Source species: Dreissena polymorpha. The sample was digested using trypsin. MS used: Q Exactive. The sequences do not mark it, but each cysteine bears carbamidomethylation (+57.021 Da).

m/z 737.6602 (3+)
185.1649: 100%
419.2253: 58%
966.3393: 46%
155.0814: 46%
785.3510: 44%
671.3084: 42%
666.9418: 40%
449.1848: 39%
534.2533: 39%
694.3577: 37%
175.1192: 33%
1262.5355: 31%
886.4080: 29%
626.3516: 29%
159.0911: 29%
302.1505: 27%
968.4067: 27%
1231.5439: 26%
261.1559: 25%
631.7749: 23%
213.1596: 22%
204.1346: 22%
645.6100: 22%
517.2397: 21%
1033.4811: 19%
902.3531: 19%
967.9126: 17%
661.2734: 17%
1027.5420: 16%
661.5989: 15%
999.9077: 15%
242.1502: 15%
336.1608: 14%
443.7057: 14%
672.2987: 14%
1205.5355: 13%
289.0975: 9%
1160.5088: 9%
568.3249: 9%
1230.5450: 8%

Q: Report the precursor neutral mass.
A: By the relation M = (m/z − 1.00728) × 3, M is 2209.959 Da.

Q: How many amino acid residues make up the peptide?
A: 21 residues.

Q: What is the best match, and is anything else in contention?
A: VIPGFM(ox)CQGGDFTNHN(deam)GTGGK
Estimated probability: 85%
Alternative assignments: VIP(ox)GFMCQGGDFTNHN(deam)GTGGK 15%

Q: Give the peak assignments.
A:
m/z 155.08: internal PG
m/z 185.16: a2
m/z 204.13: y2
m/z 213.16: b2
m/z 261.16: y3
m/z 289.10: internal CQ
m/z 302.15: internal PGF
m/z 336.16: y7++
m/z 419.23: y5
m/z 443.71: y9++
m/z 449.18: internal PGFM(ox)
m/z 517.24: y10++
m/z 534.25: y6
m/z 631.77: y13++
m/z 666.94: y19+++
m/z 671.31: y7
m/z 785.35: y8
m/z 886.41: y9
m/z 967.91: y19-CH4SO++
m/z 968.41: y19-CH4SO++ isotope
m/z 999.91: y19++
m/z 1033.48: y10
m/z 1205.54: y12
m/z 1262.54: y13